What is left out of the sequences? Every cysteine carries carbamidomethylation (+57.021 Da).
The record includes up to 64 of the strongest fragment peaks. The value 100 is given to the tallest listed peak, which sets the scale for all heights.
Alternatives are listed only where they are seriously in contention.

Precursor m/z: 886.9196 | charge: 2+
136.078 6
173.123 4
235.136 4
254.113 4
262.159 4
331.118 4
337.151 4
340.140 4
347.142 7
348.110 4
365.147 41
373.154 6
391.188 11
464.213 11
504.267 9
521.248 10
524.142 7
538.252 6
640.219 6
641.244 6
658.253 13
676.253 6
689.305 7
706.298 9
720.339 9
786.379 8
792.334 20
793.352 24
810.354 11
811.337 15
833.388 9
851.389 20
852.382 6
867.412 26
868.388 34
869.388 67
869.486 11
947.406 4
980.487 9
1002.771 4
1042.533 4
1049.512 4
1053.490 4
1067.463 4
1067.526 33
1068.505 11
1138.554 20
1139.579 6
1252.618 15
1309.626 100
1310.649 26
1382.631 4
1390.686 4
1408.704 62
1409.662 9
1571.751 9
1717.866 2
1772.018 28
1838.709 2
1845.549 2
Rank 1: NSYVGNASIFSELEDK
Posterior probability: 99%
Close rivals: none
Modifications: none | Chemical formula: C77H117N19O29 | Calculated mass: 1771.8265 Da | Precursor error: -1.0 ppm | Explained intensity: 50% | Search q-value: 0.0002
Ions assigned: 1309.626: y(12) | 1408.704: y(13) | 365.147: b(3) | 1067.526: y(9) | 867.412: y(7) | 793.352: b(8) | 1138.554: y(10) | 1252.618: y(11) | 464.213: b(4) | 391.188: y(3) | 1571.751: y(14) | 980.487: y(8) | 504.267: y(4) | 720.339: y(6) | 786.379: y(14)++ | 136.078: Y immonium | 337.151: a(3) | 1049.512: y(9)-H2O | 1053.490: b(10) | 1390.686: y(13)-H2O

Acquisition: The sample was obtained from Arabidopsis thaliana. Digestion: trypsin. Instrument for these spectra: TripleTOF 5600.